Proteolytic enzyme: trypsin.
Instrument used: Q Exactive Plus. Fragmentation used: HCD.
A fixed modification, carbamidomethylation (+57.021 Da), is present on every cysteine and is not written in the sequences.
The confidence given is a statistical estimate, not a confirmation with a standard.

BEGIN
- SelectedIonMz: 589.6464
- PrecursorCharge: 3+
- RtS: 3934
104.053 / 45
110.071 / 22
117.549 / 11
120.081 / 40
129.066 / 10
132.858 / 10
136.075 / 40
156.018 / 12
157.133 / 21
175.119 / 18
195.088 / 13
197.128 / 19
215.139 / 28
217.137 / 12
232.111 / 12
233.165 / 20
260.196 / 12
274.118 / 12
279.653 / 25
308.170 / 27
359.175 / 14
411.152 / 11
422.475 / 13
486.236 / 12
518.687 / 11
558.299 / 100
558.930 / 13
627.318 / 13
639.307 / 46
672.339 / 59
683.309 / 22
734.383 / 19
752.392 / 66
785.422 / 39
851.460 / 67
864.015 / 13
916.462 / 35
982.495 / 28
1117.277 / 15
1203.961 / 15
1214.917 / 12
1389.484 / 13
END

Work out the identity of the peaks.
175.119 -> y1 +R, 558.299 -> y5, 279.653 -> y5(2+), 672.339 -> y6 +N, 785.422 -> y7 +L, 916.462 -> y8 +M, 195.088 -> b2 +GH, 308.170 -> b3 +I, 639.307 -> b6 +TTE, 752.392 -> b7 +I, 851.460 -> b8 +V, 982.495 -> b9 +M, 734.383 -> b7-H2O, 197.128 -> internal IT-H2O, 215.139 -> internal IT, 359.175 -> internal MLN, 104.053 -> immonium M, 110.071 -> immonium H

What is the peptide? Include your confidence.
GHITTEIVMLNPANTR
ID confidence: 0.99